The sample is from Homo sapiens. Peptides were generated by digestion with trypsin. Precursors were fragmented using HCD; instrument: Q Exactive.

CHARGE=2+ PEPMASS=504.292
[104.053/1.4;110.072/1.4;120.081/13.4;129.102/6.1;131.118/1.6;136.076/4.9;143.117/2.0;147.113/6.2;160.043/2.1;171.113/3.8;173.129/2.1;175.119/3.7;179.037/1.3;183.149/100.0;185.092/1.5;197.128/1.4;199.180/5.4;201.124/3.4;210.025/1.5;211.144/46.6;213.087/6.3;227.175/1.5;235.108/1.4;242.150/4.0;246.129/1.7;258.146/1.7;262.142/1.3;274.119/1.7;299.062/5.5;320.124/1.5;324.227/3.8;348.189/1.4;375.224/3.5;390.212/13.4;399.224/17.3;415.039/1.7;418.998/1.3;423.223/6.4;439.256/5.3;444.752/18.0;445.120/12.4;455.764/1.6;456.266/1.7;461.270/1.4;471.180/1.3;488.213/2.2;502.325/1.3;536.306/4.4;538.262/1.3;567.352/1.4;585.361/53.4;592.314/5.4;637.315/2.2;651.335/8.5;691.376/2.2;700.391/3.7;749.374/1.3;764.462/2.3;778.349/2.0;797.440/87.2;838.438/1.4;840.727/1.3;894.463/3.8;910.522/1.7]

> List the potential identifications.
PLPDPLLDK
Assignment confidence: firm
Competing matches: -

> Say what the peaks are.
183.149 → a2
797.440 → y7
585.361 → y5
211.144 → b2
399.224 → y7 2+
651.335 → internal PDPLLD
423.223 → b4
213.087 → internal PD
147.113 → y1
129.102 → y1-H2O
199.180 → internal LL-CO
439.256 → internal DPLL
536.306 → internal PDPLL
324.227 → internal PLL
700.391 → y6
375.224 → y3
910.522 → y8
456.266 → y8 2+ M+1
455.764 → y8 2+
227.175 → internal LL
185.092 → internal PD-CO
567.352 → y5-H2O
262.142 → y2

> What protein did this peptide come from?
Pulmonary surfactant-associated protein B (SFTPB, P07988), residues 167 to 175.

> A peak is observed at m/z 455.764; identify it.
That's y8 2+ at m/z 455.764, in other words the last 8 residues (LPDPLLDK), charge 2+.

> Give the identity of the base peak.
m/z 183.149 is a2: the first 2 residues (PL), charge 1+, minus CO.

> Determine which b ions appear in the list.
b2 and b4.